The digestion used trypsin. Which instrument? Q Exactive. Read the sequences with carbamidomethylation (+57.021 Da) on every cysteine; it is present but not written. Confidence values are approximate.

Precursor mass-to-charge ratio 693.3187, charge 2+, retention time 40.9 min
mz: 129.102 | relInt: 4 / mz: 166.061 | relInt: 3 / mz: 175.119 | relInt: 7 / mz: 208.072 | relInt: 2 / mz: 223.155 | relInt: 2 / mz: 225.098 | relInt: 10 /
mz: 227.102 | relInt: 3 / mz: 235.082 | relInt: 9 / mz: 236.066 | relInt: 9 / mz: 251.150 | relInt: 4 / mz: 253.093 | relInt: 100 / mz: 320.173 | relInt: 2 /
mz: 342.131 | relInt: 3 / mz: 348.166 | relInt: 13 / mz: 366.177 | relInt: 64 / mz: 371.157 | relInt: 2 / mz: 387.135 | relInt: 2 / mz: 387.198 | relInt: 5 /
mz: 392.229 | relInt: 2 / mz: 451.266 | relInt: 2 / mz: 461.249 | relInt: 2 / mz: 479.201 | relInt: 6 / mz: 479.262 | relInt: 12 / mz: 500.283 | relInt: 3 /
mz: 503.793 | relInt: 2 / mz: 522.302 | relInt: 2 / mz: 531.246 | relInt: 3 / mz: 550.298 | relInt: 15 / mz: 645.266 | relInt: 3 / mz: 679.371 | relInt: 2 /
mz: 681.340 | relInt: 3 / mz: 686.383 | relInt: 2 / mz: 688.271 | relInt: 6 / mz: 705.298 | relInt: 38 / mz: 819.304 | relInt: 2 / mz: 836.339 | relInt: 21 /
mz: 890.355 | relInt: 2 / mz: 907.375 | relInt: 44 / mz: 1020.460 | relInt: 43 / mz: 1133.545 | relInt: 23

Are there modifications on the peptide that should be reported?
No.

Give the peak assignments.
- y1+ +R, 175.119
- y4+ +CSG, 479.201
- y6+ +PE, 705.298
- y7+ +M, 836.339
- y8+ +A, 907.375
- y9+ +L, 1020.460
- y10+ +L, 1133.545
- b2+ +DH, 253.093
- b3+ +L, 366.177
- b4+ +L, 479.262
- b5+ +A, 550.298
- b6+ +M, 681.340
- y6-NH3+, 688.271
- y8-NH3+, 890.355
- b2-H2O+, 235.082
- b3-H2O+, 348.166
- b4-H2O+, 461.249
- a2+, 225.098
- a4+, 451.266
- a5+, 522.302
- int. HL-CO, 223.155
- int. PE, 227.102
- int. HL, 251.150
- int. PEC, 387.135

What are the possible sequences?
DHLLAMPECSGR [very high]

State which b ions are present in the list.
b2, b3, b4, b5 and b6.

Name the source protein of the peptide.
Carboxymethylenebutenolidase (clcD, A0A2I7W8B8), residues 94 to 105.

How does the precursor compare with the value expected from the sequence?
Calc. m/z 693.3187, error +0.1 ppm.

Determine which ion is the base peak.
The ion b2+ accounts for m/z 253.093: the first 2 residues (DH), charge 1+.